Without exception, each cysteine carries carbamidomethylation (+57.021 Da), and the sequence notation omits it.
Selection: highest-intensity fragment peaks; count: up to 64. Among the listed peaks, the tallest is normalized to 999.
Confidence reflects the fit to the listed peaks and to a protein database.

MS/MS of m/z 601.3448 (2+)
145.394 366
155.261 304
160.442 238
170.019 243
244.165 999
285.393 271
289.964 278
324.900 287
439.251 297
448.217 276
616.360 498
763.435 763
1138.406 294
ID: (pyro)-QTLLFSATLPK
ID confidence: fairly confident
Modifications: cyclisation to pyroglutamate on the N-terminus
Elemental formula: C57H92N12O16
Calculated mass: 1200.6754 Da
Mass error: -0.3 ppm
Share of listed intensity explained: 50%
Backbone bonds with an ion: 3 of 10
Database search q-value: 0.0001
Protein's organism: Caenorhabditis elegans
Residues whose order the peaks leave open: Q1-L4, S6-L9, P10-K11
Annotated peaks:
m/z 244.165: y2
m/z 439.251: b4
m/z 616.360: y6
m/z 763.435: y7

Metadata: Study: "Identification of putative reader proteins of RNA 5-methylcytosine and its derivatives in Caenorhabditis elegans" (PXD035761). The sample was taken from Caenorhabditis elegans. Proteolysis: trypsin. MS used: Q Exactive. These are deconvoluted peaks, so an ion of higher charge, the precursor included, can appear at its 1+ m/z.